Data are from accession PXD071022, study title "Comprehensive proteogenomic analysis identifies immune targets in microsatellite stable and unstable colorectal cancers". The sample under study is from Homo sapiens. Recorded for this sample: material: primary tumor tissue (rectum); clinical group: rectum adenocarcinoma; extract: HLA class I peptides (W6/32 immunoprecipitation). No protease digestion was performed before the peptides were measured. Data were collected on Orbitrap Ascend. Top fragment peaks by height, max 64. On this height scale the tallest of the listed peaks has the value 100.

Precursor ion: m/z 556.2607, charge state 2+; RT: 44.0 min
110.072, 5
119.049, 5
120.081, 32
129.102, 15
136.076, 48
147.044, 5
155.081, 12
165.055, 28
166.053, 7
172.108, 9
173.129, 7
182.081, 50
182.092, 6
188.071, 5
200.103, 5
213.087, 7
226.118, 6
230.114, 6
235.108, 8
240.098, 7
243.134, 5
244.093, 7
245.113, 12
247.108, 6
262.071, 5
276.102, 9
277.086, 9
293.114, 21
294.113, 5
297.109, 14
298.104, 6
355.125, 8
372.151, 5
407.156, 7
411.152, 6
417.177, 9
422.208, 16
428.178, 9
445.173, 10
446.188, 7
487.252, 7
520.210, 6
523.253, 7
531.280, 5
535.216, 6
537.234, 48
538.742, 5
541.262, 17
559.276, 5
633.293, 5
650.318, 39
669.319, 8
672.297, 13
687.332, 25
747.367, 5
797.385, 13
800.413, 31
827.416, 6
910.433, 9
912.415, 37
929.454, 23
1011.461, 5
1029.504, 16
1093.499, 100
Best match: QADFLDKQM[Oxidation]
Conf.: 99%
Formula: C47H74N12O17S | Monoisotopic mass: 1110.5016 Da | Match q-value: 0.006 | Taxon: Homo sapiens | Measured neutral mass: 1110.507 Da
Ions assigned: 537.234 = y4, 650.318 = y5, 912.415 = y7, 120.081 = imm. F, 422.208 = y3, 797.385 = y6, 672.297 = b6-H2O, 445.173 = b4-NH3, 277.086 = y2-NH3, 172.108 = a2, 276.102 = y2-H2O, 166.053 = y1, 520.210 = y4-NH3, 298.104 = b3-NH3, 182.092 = b2-H2O, 230.114 = y2-CH4SO, 294.113 = y2, 200.103 = b2, 633.293 = y5-NH3